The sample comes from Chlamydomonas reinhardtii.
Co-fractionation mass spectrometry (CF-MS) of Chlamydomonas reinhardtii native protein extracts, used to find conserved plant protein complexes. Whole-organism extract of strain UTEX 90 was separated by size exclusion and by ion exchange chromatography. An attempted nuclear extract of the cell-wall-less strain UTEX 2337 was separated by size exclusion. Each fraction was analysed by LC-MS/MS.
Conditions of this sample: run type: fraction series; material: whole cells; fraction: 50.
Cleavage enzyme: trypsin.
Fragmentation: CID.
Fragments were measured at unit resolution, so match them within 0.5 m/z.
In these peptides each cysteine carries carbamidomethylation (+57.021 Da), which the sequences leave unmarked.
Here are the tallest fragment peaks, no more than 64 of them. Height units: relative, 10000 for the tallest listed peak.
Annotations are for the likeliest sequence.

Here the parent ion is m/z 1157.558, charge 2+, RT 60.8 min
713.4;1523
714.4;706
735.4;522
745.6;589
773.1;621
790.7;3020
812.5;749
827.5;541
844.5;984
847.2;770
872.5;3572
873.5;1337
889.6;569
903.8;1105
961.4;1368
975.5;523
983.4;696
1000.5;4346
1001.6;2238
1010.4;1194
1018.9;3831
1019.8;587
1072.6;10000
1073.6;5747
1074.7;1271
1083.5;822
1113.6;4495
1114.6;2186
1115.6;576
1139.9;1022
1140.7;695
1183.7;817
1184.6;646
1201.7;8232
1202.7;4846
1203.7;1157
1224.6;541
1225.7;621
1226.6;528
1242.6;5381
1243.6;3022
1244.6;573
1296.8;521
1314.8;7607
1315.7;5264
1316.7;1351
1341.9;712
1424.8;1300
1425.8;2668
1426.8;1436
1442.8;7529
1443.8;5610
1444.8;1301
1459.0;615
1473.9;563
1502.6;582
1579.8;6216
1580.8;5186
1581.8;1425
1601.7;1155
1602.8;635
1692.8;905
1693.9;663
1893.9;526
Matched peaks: {"713.4": "y5", "714.4": "y5 isotope", "735.4": "b6", "790.7": "y12++", "812.5": "y6", "844.5": "a7", "847.2": "y13++", "872.5": "b7", "873.5": "b7 isotope", "903.8": "y14++", "961.4": "y15++", "975.5": "y7", "983.4": "b8-NH3", "1000.5": "b8", "1001.6": "b8 isotope", "1018.9": "y16++", "1072.6": "y8", "1073.6": "y8 isotope", "1113.6": "b9", "1114.6": "b9 isotope", "1183.7": "y9-H2O", "1201.7": "y9", "1202.7": "y9 isotope", "1224.6": "b10-H2O", "1225.7": "b10-NH3", "1226.6": "b10-NH3 isotope", "1242.6": "b10", "1243.6": "b10 isotope", "1296.8": "y10-H2O", "1314.8": "y10", "1315.7": "y10 isotope", "1424.8": "y11-H2O", "1425.8": "y11-NH3", "1426.8": "y11-NH3 isotope", "1442.8": "y11", "1443.8": "y11 isotope", "1502.6": "b12", "1579.8": "y12", "1580.8": "y12 isotope", "1601.7": "b13", "1602.8": "b13 isotope", "1692.8": "y13", "1693.9": "y13 isotope", "1893.9": "b15"}
Interpretation: YDDDLLHQIEPYVYEFVR (prob. 99%)
Modifications: none | Elemental formula: C108H152N24O33 | Calculated monoisotopic mass: 2313.0954 Da | Explained intensity: 88% | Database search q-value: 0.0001 | Protein: FAD-binding PCMH-type domain-containing protein (CHLRE_08g370550v5, A0A2K3DH85) | Protein's organism: Chlamydomonas reinhardtii | Order not shown by the fragments: Y1-D2, Y14-E15, F16-R18